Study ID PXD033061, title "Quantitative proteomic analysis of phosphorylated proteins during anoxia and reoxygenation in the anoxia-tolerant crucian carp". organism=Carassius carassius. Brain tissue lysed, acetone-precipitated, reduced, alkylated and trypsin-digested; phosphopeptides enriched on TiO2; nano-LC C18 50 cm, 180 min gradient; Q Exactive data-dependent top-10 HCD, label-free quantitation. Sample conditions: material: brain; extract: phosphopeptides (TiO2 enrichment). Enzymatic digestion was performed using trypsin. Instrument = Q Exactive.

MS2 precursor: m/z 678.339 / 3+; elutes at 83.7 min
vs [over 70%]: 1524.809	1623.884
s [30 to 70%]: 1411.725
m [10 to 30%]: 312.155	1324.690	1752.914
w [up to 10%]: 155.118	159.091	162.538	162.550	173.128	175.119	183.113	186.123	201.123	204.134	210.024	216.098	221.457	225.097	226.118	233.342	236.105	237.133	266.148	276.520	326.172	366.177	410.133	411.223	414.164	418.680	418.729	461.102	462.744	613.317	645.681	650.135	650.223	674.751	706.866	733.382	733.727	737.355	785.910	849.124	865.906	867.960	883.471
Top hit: S[+79.9663]LEVLSVTEQGSPTPPRR
Probability: 90%
Modifications: phosphorylation on S1 | Molecular formula: C83H142N25O32P | Bonds covered: 7 of 17 | Residues the ladder does not order: S1-L2, T8-R17
Assigned peaks:
175.119	y1
613.317	y11 2+
1324.690	y12
1411.725	y13
1524.809	y14
1623.884	y15
1752.914	y16
410.133	b3
867.960	y16-H2O 2+
183.113	b2-H3PO4
312.155	b3-H3PO4
411.223	b4-H3PO4
645.681	precursor-H3PO4 3+
173.128	internal LS-CO
201.123	internal LS